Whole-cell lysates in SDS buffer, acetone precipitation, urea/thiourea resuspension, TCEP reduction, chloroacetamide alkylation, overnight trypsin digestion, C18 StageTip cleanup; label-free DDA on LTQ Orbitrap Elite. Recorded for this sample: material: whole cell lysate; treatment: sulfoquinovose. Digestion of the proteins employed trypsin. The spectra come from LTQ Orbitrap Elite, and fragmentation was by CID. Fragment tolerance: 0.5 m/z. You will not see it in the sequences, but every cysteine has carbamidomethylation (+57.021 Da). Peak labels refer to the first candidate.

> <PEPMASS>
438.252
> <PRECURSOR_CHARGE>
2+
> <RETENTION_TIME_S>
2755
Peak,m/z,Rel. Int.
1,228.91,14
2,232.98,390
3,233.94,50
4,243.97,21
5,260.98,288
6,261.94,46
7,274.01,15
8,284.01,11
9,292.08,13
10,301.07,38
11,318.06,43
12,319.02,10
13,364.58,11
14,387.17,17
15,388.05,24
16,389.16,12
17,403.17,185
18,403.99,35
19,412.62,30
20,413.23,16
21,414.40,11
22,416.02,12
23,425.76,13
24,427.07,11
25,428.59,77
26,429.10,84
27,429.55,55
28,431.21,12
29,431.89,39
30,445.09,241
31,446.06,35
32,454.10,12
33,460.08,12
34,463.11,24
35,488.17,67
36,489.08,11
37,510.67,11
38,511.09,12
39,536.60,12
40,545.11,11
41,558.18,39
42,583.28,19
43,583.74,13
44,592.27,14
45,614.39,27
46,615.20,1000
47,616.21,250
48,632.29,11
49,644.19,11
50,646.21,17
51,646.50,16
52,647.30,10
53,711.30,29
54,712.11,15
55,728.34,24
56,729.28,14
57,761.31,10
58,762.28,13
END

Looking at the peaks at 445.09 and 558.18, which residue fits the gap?
Difference 113.09, in line with leucine or isoleucine (L/I) (residue mass 113.08).

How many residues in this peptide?
The peptide is 9 residues long.

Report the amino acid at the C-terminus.
Lysine (K)

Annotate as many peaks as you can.
y7: 615.20
a2: 232.98
b2: 260.98
y7 isotope: 616.21
y5: 445.09
a4: 403.17
prec-H2O++: 429.10
b5: 488.17
b3: 318.06
y6: 558.18
b3-NH3: 301.07
y5 isotope: 446.06
y4: 388.05
y8: 728.34
b5 isotope: 489.08

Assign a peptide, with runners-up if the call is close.
1. FLGIGGSPK (confidence 0.99)

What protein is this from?
Glutamate--cysteine ligase (A4A59_25495, A0A154IEF3, Rhizobium leguminosarum), residues 135 to 143; number of other genes with the same peptide: 17.

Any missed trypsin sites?
The peptide contains none.

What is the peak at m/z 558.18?
The peak at m/z 558.18 comes from y6, that is, the last 6 residues (IGGSPK), charge 1+.